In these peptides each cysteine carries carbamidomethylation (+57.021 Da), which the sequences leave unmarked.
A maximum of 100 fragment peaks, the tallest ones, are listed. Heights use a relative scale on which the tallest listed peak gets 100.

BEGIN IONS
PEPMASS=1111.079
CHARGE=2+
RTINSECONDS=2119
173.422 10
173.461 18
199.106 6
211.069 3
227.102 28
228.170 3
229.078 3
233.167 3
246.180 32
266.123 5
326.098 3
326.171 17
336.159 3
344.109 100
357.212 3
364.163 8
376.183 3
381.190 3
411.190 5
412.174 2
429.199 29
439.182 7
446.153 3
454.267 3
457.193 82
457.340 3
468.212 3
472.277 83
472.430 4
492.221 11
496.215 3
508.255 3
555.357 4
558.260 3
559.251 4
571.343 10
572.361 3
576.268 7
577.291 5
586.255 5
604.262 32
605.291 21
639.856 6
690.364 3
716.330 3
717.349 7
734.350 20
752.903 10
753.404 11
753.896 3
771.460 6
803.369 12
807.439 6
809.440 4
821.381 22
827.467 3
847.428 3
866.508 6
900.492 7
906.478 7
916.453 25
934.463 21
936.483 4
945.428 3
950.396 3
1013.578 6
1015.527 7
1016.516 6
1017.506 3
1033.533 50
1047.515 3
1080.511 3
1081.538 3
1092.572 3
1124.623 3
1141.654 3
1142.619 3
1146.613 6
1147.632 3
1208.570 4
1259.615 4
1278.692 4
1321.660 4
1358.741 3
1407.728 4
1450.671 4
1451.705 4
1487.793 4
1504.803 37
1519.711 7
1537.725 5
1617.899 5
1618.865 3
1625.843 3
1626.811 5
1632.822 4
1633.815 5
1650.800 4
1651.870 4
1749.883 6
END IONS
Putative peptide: [Acetyl]-ADDLFIPEHQLESIVPEVK (low); [Acetyl]-ADDLFLPEHQLESIVPEVK (low)
These differ only by I and L, which have the same mass.
Identified fragments, taking the likeliest candidate: int. PE-CO at 199.106 | b(2)-H2O+ at 211.069 | int. PE at 227.102 | y(2)-H2O+ at 228.170 | b(2)+ at 229.078 | y(2)+ at 246.180 | int. HQ at 266.123 | b(3)-H2O+ at 326.098 | int. VPE at 326.171 | b(3)+ at 344.109 | y(3)-H2O+ at 357.212 | int. PEH at 364.163 | a(4)+ at 429.199 | b(4)-H2O+ at 439.182 | y(4)-H2O+ at 454.267 | b(4)+ at 457.193 | y(4)+ at 472.277 | int. PEHQ at 492.221 | int. EHQL at 508.255 | y(5)+ at 571.343 | a(5)+ at 576.268 | b(5)-H2O+ at 586.255 | b(5)+ at 604.262 | y(11)++ at 639.856 | b(6)+ at 717.349 | int. PEHQLE at 734.350 | y(13)++ at 752.903 | y(13)++ M+1 at 753.404 | y(7)+ at 771.460 | y(14)++ at 809.440 | y(8)+ at 900.492 | y(9)+ at 1013.578 | b(9)+ at 1080.511 | y(10)-NH3+ at 1124.623 | y(10)+ at 1141.654 | b(10)+ at 1208.570 | y(11)+ at 1278.692 | b(11)+ at 1321.660 | y(12)+ at 1407.728 | b(12)+ at 1450.671 | y(13)-NH3+ at 1487.793 | y(13)+ at 1504.803 | b(13)-H2O+ at 1519.711 | b(13)+ at 1537.725 | y(14)+ at 1617.899 | b(14)-H2O+ at 1632.822 | b(14)-H2O+ M+1 at 1633.815 | b(14)+ at 1650.800 | b(15)+ at 1749.883

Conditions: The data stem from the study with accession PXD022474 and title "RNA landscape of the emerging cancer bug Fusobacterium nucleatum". Sample origin: Fusobacterium nucleatum subsp. nucleatum ATCC 23726. Conditions of this sample: strain: ATCC 23726. The peptides result from digestion with trypsin. Instrument and fragmentation method: Orbitrap Fusion, HCD.